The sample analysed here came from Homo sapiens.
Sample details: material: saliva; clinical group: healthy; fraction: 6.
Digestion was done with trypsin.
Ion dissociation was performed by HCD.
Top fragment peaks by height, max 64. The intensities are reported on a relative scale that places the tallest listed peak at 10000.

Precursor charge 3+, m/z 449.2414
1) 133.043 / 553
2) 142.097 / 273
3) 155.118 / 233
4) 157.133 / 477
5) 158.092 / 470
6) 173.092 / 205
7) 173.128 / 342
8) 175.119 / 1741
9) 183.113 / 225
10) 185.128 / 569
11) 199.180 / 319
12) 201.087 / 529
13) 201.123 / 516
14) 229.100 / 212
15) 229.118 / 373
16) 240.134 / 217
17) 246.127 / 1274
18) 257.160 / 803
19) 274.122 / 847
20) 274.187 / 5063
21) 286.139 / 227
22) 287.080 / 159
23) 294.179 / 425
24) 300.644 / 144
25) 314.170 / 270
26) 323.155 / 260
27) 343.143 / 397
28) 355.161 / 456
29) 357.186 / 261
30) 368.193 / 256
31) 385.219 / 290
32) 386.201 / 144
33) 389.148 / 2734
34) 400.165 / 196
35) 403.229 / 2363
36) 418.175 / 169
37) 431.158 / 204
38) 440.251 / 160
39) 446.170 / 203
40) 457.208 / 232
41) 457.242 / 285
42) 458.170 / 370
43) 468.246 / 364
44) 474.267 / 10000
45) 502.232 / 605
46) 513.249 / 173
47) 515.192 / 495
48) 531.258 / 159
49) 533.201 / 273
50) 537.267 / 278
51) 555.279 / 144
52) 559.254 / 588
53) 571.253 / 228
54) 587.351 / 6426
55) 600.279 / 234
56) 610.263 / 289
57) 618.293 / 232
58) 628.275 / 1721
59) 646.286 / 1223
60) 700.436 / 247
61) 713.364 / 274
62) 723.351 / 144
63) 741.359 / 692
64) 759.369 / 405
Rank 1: C[+57.0215]LDLGSIIAEVR (confident)
Mods: carbamidomethylation on C1
Calculated mass: 1344.7071 Da
Mass error: -3.5 ppm
Backbone bonds with an ion: 10 of 11
Protein: Keratin, type II cytoskeletal 2 oral (KRT76, Q01546)
Annotation: {"a1": 133.043, "int(IA-28)": 157.133, "y1-17": 158.092, "int(AE-28)": 173.092, "int(SI-28)": 173.128, "y1": 175.119, "int(SI-18)": 183.113, "int(IA)": 185.128, "int(AE)": 201.087, "int(SI)": 201.123, "int(LD)": 229.118, "a2": 246.127, "y2-17": 257.160, "b2": 274.122, "y2": 274.187, "int(DLG)": 286.139, "y5^2": 294.179, "int(IAE)": 314.170, "y3-18": 385.219, "y3-17": 386.201, "b3": 389.148, "y3": 403.229, "y4-17": 457.242, "y4": 474.267, "b4": 502.232, "a5": 531.258, "b5": 559.254, "y5": 587.351, "a6": 618.293, "b6-18": 628.275, "b6": 646.286, "y6": 700.436, "b7-18": 741.359, "b7": 759.369}